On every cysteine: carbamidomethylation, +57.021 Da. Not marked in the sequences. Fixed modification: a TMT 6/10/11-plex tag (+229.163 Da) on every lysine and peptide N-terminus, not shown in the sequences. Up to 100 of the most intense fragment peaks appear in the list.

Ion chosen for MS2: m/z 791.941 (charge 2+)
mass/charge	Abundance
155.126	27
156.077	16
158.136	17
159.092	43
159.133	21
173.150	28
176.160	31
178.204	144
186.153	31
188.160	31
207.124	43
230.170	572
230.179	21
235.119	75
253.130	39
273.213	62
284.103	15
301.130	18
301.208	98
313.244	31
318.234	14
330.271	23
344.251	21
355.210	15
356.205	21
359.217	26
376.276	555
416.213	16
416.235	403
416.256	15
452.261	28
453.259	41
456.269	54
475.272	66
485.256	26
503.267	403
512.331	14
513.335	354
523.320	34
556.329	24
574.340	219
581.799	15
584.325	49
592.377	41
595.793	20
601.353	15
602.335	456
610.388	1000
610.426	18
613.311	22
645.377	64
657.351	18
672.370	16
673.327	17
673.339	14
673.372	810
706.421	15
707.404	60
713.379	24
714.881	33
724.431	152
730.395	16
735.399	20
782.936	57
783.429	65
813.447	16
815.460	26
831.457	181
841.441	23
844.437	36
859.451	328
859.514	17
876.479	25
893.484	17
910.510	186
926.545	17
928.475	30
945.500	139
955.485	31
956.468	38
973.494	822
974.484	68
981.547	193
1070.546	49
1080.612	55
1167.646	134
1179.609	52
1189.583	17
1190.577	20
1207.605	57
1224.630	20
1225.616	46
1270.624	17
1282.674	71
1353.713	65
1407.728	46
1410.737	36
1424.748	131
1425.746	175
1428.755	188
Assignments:
- y1, 376.276
- y2, 513.335
- y3, 610.388
- y4, 724.431
- y5, 910.510
- y6, 981.547
- y7, 1080.612
- y8, 1167.646
- y8^2+, 584.325
- y9, 1282.674
- b1, 301.208
- b2, 416.235
- b3, 503.267
- b4, 602.335
- b5, 673.372
- b6, 859.451
- b7, 973.494
- b8, 1070.546
- b9, 1207.605
- y3-18, 592.377
- y4-18, 706.421
- y4-17, 707.404
- y5-17, 893.484
- b3-18, 485.256
- b6-18, 841.441
- b7-18, 955.485
- b7-17, 956.468
- b9-17, 1190.577
- b9-17^2+, 595.793
- a1, 273.213
- a3, 475.272
- a4, 574.340
- a5, 645.377
- a6, 831.457
- a7, 945.500
- a9, 1179.609
- parent-18^2+, 782.936
- parent-17^2+, 783.429
- int PH-28, 207.124
- int PH, 235.119
- int WN, 301.130
- Imm-W, 159.092
- intact tag, 230.170
Proposed sequence: ADSVAWNPHK
Estimated probability: 0.99
Alternative assignments: none
PTMs: only the fixed ones
Chemical formula: C66[13C]8H113N17[15N]2O19
Matched intensity: 80%
Bond coverage: 9 of 9
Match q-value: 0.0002
Observed mass: 1581.867 Da

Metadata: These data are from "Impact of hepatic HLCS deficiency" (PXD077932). Source organism: Mus musculus. Proteolysis was carried out with trypsin. Fragmentation: HCD; instrument: Orbitrap Fusion Lumos.